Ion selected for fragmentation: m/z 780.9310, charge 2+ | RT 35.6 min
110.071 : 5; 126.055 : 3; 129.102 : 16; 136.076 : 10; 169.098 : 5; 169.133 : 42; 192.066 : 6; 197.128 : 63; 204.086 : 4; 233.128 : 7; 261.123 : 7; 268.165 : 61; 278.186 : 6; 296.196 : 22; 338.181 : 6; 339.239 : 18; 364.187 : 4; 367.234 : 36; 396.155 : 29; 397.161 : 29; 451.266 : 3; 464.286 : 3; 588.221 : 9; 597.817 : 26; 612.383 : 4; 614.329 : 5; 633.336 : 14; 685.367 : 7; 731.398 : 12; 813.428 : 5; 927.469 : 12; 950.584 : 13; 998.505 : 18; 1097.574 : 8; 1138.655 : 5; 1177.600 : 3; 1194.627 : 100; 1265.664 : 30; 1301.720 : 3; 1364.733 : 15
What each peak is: 136.076 [Imm-Y], 169.098 [int. AP], 169.133 [a2], 197.128 [b2], 268.165 [int. PVA], 278.186 [b3-H2O], 296.196 [b3], 338.181 [y2], 339.239 [a4], 367.234 [b4], 451.266 [y3], 464.286 [b5], 597.817 [y10^2], 614.329 [y4], 633.336 [y11^2], 685.367 [y5], 731.398 [y13^2], 813.428 [y6], 927.469 [y7], 998.505 [y8], 1097.574 [y9], 1177.600 [y10-NH3], 1194.627 [y10], 1265.664 [y11], 1364.733 [y12]
Candidates, best first:
#1 VPVAPVANQAYIRY: 99%
Modified residues: none | Calculated monoisotopic mass: 1559.8460 Da | Precursor error: +0.9 ppm | Matched intensity: 79%
Probable co-eluting peptide: YPYSTPIQPVVRAA (2+), giving 261.123 [b2], 612.383 [y6], 950.584 [y9], 1138.655 [y11], 1301.720 [y12]

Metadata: The biological source of the sample is Diaphorina citri. Digestion: none; peptides measured without protease treatment. Data were collected on Orbitrap Fusion Lumos.